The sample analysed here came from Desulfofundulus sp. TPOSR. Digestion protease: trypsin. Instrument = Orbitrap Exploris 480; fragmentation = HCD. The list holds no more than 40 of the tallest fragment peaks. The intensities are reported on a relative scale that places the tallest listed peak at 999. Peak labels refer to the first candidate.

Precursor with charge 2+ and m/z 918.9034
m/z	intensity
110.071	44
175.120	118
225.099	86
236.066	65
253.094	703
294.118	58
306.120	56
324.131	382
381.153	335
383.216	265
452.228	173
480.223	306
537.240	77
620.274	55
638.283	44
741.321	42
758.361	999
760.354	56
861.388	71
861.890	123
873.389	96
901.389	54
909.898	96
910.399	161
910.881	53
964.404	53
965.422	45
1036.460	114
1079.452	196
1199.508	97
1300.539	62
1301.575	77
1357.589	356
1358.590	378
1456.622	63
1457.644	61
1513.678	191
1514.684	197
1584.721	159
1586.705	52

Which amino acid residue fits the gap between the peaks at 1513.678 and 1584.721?
A difference of 71.043 is observed; it matches alanine (A), residue mass 71.037.

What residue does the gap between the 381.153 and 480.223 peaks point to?
The residue matching the gap of 99.070 is valine (V), residue mass 99.068.

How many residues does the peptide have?
A total of 16 residues.

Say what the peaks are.
175.120 (y1) | 383.216 (y3) | 758.361 (y6) | 873.389 (y7) | 1036.460 (y8) | 1199.508 (y9) | 1357.589 (y11) | 1513.678 (y13) | 1584.721 (y14) | 861.388 (y15^2+) | 253.094 (b2) | 324.131 (b3) | 381.153 (b4) | 480.223 (b5) | 537.240 (b6) | 638.283 (b7) | 964.404 (b9) | 1079.452 (b10) | 306.120 (b3-H2O) | 620.274 (b7-H2O) | 225.099 (a2) | 452.228 (a5) | 909.898 (parent-H2O^2+) | 910.399 (parent-NH3^2+) | 110.071 (H immonium) | 861.890 (y15^2+ M+1) | 1358.590 (y11 M+1) | 1514.684 (y13 M+1)

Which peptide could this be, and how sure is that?
DHAGVGTYYDPYDAHR (prob. 0.99)